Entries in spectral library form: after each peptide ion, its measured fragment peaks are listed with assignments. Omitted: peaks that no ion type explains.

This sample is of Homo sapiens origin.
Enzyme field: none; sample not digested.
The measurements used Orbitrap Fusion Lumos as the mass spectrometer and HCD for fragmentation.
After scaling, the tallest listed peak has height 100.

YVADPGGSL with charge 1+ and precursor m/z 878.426
127.087=9 <internal-PG-CO>
136.076=8 <immonium Y>
145.061=2 <internal-GS>
155.081=13 <internal-PG>
159.076=2 <internal-AD-CO>
185.092=2 <internal-DP-CO>
187.071=2 <internal-AD>
201.123=2 <y2-H2O>
212.103=12 <internal-PGG>
213.087=3 <internal-DP>
219.134=2 <y2>
235.144=19 <a2>
258.145=2 <y3-H2O>
263.139=14 <b2>
270.108=3 <internal-DPG>
276.155=3 <y3>
286.140=3 <internal-VAD>
299.135=19 <internal-PGGS>
315.166=5 <y4-H2O>
327.129=5 <internal-DPGG>
333.176=2 <y4>
334.176=3 <b3>
341.146=2 <internal-ADPG>
412.219=13 <y5-H2O>
430.229=100 <y5>
449.203=5 <b4>
527.246=3 <y6-H2O>
545.256=10 <y6>
585.268=2 <b6-H2O>
603.276=2 <b6>
660.297=3 <b7>
747.329=4 <b8>
860.415=2 <prec-H2O>
Confidence: 0.99

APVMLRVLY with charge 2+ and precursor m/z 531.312
136.076=5 <immonium Y>
141.102=23 <a2>
169.097=25 <b2>
169.133=19 <internal-PV-CO>
182.081=11 <y1>
197.128=13 <internal-PV>
268.165=11 <b3>
295.165=4 <y2>
328.169=3 <internal-PVM>
334.699=4 <b6++>
384.233=5 <b7++>
399.206=3 <b4>
440.774=2 <b8++>
495.794=39 <y8++>
550.335=8 <y4>
663.419=29 <y5>
668.389=5 <b6>
696.422=3 <internal-PVMLRV>
739.467=2 <a7>
767.460=9 <b7>
794.459=100 <y6>
852.551=3 <a8>
880.544=9 <b8>
893.527=81 <y7>
990.579=11 <y8>
Confidence: 0.99

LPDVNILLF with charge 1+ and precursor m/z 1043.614
183.149=8 <a2>
211.143=13 <b2>
312.155=53 <internal-PDV>
326.171=18 <b3>
341.217=34 <internal-NIL>
397.245=19 <a4>
425.238=12 <b4>
426.198=62 <internal-PDVN>
454.302=19 <internal-NILL>
511.286=37 <a5>
522.254=36 <b5-NH3>
539.282=100 <b5>
624.372=65 <a6>
635.339=22 <b6-NH3>
652.367=86 <b6>
737.455=14 <a7>
748.423=20 <b7-NH3>
765.451=25 <b7>
Confidence: 0.99

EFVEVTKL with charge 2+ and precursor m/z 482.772
120.081=64 <immonium F>
132.102=12 <y1>
173.128=7 <internal-VT-CO>
183.113=5 <internal-VT-H2O>
201.123=24 <internal-VT>
212.139=10 <internal-TK-H2O>
229.118=43 <internal-VE>
230.150=72 <internal-TK>
243.170=6 <y2-NH3>
249.123=88 <a2>
259.108=18 <b2-H2O>
260.197=58 <y2>
277.118=30 <b2>
312.155=9 <internal-EVT-H2O>
328.187=7 <internal-VEV>
329.218=8 <internal-VTK>
330.165=5 <internal-EVT>
344.716=8 <y6++>
358.176=36 <b3-H2O>
361.245=63 <y3>
376.186=5 <b3>
429.234=10 <internal-VEVT>
442.301=4 <y4-H2O>
458.261=6 <internal-EVTK>
460.313=58 <y4>
487.219=19 <b4-H2O>
571.345=39 <y5-H2O>
589.356=100 <y5>
670.417=5 <y6-H2O>
687.333=8 <b6-H2O>
688.425=50 <y6>
Confidence: 0.99

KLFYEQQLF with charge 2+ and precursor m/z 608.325
120.081=54 <immonium F>
136.076=100 <immonium Y>
166.086=54 <y1>
279.170=15 <y2>
389.254=14 <b3>
405.215=16 <b6++>
552.318=11 <b4>
681.361=24 <b5>
792.389=9 <b6-NH3>
809.425=25 <b6>
919.462=11 <b7-H2O>
920.457=27 <b7-NH3>
937.477=62 <b7>
1050.557=10 <b8>
1051.559=11 <b8 isotope>
Confidence: 0.99

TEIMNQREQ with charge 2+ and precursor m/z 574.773
130.050=2 <y1-NH3>
147.077=5 <y1>
203.103=44 <a2>
213.087=3 <b2-H2O>
215.139=2 <internal-EI-CO>
217.137=9 <internal-IM-CO>
231.098=84 <b2>
243.134=2 <internal-EI>
245.132=4 <internal-IM>
258.108=3 <y2-H2O>
326.171=2 <b3-H2O>
344.181=21 <b3>
394.671=2 <y6-NH3++>
403.185=2 <y6++>
432.220=10 <y3>
451.214=2 <y7-NH3++>
459.727=7 <y7++>
543.252=2 <y4-NH3>
560.279=15 <y4>
565.770=2 <prec-H2O++>
566.265=2 <prec-NH3++>
656.313=2 <y5-H2O>
657.294=6 <y5-NH3>
674.322=68 <y5>
787.354=2 <y6-H2O>
788.337=7 <y6-NH3>
805.362=100 <y6>
873.425=4 <b7>
901.420=6 <y7-NH3>
918.446=88 <y7>
974.469=2 <a8>
1002.469=4 <b8>
1029.480=2 <y8-H2O>
1047.492=3 <y8>
Confidence: 0.99